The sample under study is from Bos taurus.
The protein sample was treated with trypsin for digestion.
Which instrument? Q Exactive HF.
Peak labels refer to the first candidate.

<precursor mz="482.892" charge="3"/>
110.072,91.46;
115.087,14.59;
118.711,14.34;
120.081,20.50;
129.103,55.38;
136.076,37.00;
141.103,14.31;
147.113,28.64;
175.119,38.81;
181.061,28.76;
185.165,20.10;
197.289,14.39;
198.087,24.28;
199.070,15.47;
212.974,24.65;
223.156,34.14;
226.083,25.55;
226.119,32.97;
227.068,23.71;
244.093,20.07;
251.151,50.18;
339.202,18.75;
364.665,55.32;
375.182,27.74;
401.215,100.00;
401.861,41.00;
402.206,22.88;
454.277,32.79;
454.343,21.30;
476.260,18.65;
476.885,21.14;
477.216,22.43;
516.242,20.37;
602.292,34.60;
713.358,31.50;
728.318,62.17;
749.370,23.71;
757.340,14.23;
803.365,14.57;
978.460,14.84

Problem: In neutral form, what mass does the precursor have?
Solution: Using (m/z − 1.00728) × 3, the mass is 1445.654 Da.

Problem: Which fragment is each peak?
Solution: {"y1": 175.119, "y3": 401.215, "y4": 516.242, "y6": 728.318, "y6++": 364.665, "y8": 978.460, "y10++": 602.292, "y10+++": 401.861, "b2": 244.093, "b2-H2O": 226.083, "b2-NH3": 227.068, "p-H2O+++": 476.885, "p-NH3+++": 477.216, "int LH-CO": 223.156, "int PQ": 226.119, "int LH": 251.151, "int PQL": 339.202, "int PQLH": 476.260, "imm. H": 110.072}

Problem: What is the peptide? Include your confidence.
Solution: QDPQLHPDDPER, probability 0.99